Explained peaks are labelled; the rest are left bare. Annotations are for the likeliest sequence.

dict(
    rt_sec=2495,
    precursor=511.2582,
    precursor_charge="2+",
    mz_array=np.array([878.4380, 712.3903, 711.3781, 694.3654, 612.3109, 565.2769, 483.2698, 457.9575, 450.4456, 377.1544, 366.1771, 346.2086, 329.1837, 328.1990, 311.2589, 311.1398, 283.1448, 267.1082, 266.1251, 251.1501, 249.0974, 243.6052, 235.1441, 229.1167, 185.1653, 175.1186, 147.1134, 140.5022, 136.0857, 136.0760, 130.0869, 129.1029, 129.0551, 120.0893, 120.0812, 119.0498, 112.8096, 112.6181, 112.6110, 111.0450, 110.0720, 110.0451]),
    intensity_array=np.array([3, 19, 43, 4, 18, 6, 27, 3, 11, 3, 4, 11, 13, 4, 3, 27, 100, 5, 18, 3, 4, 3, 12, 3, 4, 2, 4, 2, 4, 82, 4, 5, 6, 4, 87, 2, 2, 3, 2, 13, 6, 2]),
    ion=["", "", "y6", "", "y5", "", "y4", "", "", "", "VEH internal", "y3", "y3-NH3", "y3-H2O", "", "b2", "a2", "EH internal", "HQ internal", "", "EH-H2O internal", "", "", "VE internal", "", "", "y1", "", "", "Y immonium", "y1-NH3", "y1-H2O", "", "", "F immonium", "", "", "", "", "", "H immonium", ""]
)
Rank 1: FYVEHQAK
Estimated probability: 99%
Mods: none; Elemental formula: C48H68N12O13; Bond coverage: 5 of 7; Precursor neutral mass: 1020.502 Da; Residues the ladder does not order: F1-Y2, Q6-A7

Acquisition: Sample source (organism): Homo sapiens. Fragmentation = HCD.